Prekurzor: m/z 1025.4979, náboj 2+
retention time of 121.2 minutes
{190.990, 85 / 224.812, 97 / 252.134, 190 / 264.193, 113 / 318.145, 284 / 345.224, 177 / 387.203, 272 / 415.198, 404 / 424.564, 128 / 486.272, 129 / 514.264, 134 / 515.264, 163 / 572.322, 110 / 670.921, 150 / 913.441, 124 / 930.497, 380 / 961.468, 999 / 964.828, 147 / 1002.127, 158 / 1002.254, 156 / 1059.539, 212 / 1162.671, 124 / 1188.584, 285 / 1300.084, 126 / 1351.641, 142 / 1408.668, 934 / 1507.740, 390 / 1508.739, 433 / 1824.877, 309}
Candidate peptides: {"GAPPGYVGYEEGGQLTEAVR": "90%"}
Mods: none; Calculated monoisotopic mass: 2048.9803 Da; Precursor mass error: +0.4 ppm; Bond coverage: 9 of 19; Species: Chlorobaculum tepidum; Measured neutral mass: 2048.981 Da; Cleavage: one end was not made by the enzyme
Peak annotations: 252.134 (int(PPG)) | 318.145 (int(PGY)) | 345.224 (y3+) | 415.198 (int(PPGY)) | 514.264 (int(PPGYV)) | 930.497 (y9+) | 961.468 (y18++) | 1059.539 (y10+) | 1188.584 (y11+) | 1351.641 (y12+) | 1408.668 (y13+) | 1507.740 (y14+) | 1508.739 (y14+ isotope) | 1824.877 (y17+)

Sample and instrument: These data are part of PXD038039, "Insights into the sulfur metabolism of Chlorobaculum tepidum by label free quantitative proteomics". In terms of species, the sample is from Chlorobaculum tepidum TLS. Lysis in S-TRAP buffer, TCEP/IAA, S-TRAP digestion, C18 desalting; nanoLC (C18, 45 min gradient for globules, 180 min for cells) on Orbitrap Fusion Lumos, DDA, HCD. Experimental condition: material: whole cell lysate; time: 40 hours post incubation. Proteins were cut into peptides with trypsin. Ion dissociation was performed by HCD.